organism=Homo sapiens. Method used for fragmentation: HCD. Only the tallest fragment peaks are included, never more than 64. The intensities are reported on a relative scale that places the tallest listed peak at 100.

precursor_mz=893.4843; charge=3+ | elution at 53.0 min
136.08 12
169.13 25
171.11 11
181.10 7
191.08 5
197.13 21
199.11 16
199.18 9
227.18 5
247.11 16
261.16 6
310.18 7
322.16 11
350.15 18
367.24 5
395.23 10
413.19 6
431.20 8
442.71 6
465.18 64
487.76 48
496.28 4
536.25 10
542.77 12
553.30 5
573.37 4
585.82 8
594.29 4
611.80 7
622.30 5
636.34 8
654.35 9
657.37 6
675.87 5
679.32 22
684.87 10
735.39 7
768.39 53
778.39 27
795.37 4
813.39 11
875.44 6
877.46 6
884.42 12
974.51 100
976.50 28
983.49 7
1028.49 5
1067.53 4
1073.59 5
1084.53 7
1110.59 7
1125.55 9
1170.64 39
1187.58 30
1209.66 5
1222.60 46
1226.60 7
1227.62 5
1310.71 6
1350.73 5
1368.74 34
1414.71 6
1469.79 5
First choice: LLPTMTPDGLAVTPTPVPVVGSQMTR
Match confidence: 0.99
Runners-up: nothing close
Molecular formula: C118H200N30O36S2 | Calculated mass: 2677.4183 Da | Matched intensity: 51% | Backbone bonds with an ion: 12 of 25
Peak identities:
mz,ion
622.30,y5
679.32,y6
778.39,y7
877.46,y8
974.51,y9
487.76,y9++
1073.59,y10
1170.64,y11
585.82,y11++
1368.74,y13
684.87,y13++
1469.79,y14
735.39,y14++
227.18,b2
657.37,b6
1110.59,b11
1209.66,b12
1310.71,b13
1350.73,y13-H2O
675.87,y13-H2O++
199.18,a2
169.13,int(PV-CO)
171.11,int(GL)
181.10,int(PT-H2O)
197.13,int(PV)
199.11,int(PT)
395.23,int(PTPV)
431.20,int(PTMT)
553.30,int(PDGLAV)
Likely also present: YWDVPPPGFEHITPM [z=2] - y2 247.11, b2 350.15, b3 465.18, y9 1028.49, y10 1125.55, y11 1222.60